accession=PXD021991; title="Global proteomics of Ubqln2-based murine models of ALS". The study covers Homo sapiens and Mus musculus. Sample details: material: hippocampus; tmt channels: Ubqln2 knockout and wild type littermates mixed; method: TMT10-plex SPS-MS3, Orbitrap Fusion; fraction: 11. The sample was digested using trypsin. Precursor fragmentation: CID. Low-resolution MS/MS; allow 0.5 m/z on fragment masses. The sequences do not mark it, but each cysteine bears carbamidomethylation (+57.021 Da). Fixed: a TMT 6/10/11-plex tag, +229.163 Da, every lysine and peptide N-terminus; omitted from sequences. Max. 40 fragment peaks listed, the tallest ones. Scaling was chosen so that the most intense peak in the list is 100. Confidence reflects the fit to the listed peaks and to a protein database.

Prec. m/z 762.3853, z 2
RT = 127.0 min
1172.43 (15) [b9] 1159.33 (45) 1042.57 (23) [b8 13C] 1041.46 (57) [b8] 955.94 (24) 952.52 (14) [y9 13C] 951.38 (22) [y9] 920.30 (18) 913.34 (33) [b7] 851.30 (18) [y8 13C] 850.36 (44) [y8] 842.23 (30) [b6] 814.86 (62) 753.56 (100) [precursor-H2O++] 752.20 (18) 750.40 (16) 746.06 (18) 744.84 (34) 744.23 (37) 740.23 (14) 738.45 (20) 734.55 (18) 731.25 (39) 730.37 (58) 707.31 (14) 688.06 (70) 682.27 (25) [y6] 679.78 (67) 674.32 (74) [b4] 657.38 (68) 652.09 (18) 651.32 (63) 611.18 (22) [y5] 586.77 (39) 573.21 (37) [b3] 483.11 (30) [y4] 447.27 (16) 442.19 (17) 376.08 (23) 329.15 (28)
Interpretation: TLETPAAQMEGF
Conf.: high
Modified residues: only the fixed ones | Formula: C64[13C]4H107N14[15N]O22S | Calculated monoisotopic mass: 1522.7540 Da | Bond coverage: 6 of 11 | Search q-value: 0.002 | Termini: one end was not made by the enzyme | Residues whose order the peaks leave open: T1-E3, P5-A6, E10-F12